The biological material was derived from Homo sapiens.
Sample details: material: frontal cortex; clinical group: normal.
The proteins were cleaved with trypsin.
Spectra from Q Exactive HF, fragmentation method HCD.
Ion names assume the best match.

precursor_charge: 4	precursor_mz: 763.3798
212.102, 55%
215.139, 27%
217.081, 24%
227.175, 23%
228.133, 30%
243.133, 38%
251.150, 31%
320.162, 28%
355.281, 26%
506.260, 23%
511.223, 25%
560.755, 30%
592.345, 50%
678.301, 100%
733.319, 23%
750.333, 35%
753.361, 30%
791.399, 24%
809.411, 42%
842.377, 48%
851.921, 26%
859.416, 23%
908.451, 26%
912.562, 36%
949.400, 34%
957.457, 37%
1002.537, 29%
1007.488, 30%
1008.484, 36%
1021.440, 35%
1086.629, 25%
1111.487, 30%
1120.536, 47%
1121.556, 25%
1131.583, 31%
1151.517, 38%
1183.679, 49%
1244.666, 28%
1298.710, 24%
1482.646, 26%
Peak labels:
ion	m/z
b10^2+	511.223
b7-NH3	733.319
b7	750.333
y9	1002.537
b10	1021.440
y10	1131.583
y11	1244.666
b15	1482.646
Top hit: YGKDATNVGDEGGFAPNILENSEALELVK, tentative, 60%